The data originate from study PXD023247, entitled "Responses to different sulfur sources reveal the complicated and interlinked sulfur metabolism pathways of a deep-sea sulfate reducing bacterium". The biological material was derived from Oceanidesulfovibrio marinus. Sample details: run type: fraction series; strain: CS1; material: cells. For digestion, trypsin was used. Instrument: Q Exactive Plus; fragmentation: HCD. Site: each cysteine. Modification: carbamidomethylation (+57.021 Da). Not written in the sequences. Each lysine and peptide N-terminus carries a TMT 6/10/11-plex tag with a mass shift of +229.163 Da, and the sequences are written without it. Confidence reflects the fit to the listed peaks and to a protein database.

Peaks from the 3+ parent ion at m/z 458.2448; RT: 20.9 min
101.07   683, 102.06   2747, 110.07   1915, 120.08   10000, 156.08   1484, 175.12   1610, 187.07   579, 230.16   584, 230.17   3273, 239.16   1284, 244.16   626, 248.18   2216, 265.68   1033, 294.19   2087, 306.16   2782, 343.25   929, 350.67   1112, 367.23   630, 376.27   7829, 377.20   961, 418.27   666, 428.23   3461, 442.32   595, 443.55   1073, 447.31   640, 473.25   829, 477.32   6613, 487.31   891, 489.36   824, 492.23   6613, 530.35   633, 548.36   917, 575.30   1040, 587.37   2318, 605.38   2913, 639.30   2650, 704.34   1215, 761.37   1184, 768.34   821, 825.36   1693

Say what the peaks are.
y1 +K = 376.27; y2 +T = 477.32; y2++ = 239.16; y3 +A = 548.36; y4 +G = 605.38; b1 +M[Oxidation] = 377.20; b2 +D = 492.23; b3 +F = 639.30; b4 +E = 768.34; b5 +G = 825.36; y2-H2O++ = 230.16; y3-H2O = 530.35; y3-H2O++ = 265.68; y4-H2O = 587.37; y4-H2O++ = 294.19; b2-CH4SO = 428.23; b3-CH4SO = 575.30; b4-CH4SO = 704.34; b5-CH4SO = 761.37; internal-EG = 187.07; imm E = 102.06; imm F = 120.08; intact tag = 230.17

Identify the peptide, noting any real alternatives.
M[Oxidation]DFEGATK
Assignment confidence: firm, 99%

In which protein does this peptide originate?
Branched-chain amino acid ABC transporter substrate-binding protein (DQK91_04950, A0A6P1ZNW6), residues 334 to 341.

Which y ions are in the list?
y1, y2, y3 and y4.